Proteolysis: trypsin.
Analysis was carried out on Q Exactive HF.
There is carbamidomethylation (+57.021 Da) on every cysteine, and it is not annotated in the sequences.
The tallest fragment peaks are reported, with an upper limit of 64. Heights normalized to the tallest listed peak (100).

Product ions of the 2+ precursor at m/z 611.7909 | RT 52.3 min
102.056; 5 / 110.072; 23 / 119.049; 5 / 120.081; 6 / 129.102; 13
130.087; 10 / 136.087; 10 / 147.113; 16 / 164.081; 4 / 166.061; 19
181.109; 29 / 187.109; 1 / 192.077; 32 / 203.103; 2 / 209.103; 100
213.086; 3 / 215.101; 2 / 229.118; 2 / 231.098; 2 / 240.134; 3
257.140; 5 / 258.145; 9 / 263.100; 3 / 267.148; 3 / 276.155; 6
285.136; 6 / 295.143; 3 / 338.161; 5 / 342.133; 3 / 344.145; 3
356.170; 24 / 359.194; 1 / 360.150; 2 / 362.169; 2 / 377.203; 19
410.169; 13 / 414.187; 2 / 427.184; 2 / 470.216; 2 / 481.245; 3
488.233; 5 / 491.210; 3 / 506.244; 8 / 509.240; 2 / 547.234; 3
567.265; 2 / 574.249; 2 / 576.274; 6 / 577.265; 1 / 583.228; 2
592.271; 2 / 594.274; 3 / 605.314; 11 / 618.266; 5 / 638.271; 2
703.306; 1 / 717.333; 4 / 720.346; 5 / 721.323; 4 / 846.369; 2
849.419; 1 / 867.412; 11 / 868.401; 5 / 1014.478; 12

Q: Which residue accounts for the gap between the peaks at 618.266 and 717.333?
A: The difference is 99.067, which corresponds to valine (V), residue mass 99.068.

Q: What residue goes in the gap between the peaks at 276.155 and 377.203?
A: The two peaks differ by 101.048; this matches threonine (T), residue mass 101.048.

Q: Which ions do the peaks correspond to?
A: immonium E 102.056, immonium H 110.072, immonium F 120.081, y1-H2O 129.102, y1-NH3 130.087, y1 147.113, a2 181.109, DV-CO internal 187.109, ET-CO internal 203.103, b2 209.103, ET-H2O internal 213.086, DV internal 215.101, VE internal 229.118, ET internal 231.098, HF-CO internal 257.140, y2-H2O 258.145, FD internal 263.100, FF-CO internal 267.148, y2 276.155, HF internal 285.136, FF internal 295.143, b3-H2O 338.161, DVE internal 344.145, b3 356.170, y3-H2O 359.194, FDV internal 362.169, y3 377.203, FFD internal 410.169, y4-H2O 488.233, FDVE internal 491.210, y4 506.244, FFDV internal 509.240, HFFD internal 547.234, y9-H2O^2 567.265, y9^2 576.274, y5 605.314, b5 618.266, y6-NH3 703.306, b6 717.333, y6 720.346, b7 846.369, y7 867.412, y8 1014.478

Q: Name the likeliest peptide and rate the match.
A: AHFFDVETEK [high, 99%]

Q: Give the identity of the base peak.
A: That's b2 at m/z 209.103, in other words the first 2 residues (AH), charge 1+.